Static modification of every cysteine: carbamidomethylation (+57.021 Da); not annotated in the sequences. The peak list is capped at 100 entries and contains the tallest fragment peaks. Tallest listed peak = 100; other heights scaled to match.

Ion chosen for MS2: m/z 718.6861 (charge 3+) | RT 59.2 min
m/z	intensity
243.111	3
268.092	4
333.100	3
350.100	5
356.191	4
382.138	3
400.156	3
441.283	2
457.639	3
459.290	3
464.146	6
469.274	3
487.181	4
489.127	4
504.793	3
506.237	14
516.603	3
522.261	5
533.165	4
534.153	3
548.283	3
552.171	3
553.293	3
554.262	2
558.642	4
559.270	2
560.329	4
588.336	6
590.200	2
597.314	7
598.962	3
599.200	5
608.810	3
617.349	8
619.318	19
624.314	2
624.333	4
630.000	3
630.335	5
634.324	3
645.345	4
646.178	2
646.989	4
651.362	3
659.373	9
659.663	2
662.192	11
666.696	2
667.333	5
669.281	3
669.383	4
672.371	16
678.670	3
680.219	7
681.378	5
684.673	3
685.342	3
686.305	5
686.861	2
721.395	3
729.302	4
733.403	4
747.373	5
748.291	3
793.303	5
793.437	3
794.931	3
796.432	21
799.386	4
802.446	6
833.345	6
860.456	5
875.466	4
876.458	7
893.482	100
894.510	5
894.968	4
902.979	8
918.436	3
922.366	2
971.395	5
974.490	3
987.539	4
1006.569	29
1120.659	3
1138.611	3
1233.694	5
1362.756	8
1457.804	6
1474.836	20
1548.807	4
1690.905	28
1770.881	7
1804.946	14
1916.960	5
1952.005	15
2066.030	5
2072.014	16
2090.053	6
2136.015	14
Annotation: 459.290 y4 | 588.336 y5 | 659.373 y6 | 796.432 y7 | 893.482 y8 | 1006.569 y9 | 560.329 y10^2 | 1233.694 y11 | 617.349 y11^2 | 681.378 y12^2 | 1474.836 y13 | 802.446 y14^2 | 1690.905 y15 | 1804.946 y16 | 902.979 y16^2 | 1952.005 y17 | 350.100 b3 | 464.146 b4 | 680.219 b6 | 793.303 b7 | 441.283 y4-H2O | 875.466 y8-H2O | 876.458 y8-NH3 | 672.371 y12-H2O^2 | 1457.804 y13-NH3 | 793.437 y14-H2O^2 | 487.181 b5-CH4SO | 533.165 b5-H2O | 534.153 b5-NH3 | 729.302 b7-CH4SO | 356.191 int. IQN | 469.274 int. IQNI | 506.237 int. PHAEA | 619.318 int. PHAEAI
Call: SDM[+15.9949]NSEIQNILPHAEAIQK
Confidence: 99%
Not ruled out: none
Error: -2.7 ppm; Explained intensity: 59%; Cleavages seen: 14 of 18; Neutral mass: 2153.036 Da

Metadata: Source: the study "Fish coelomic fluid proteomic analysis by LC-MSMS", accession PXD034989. Protease: trypsin. Data were collected on timsTOF Pro.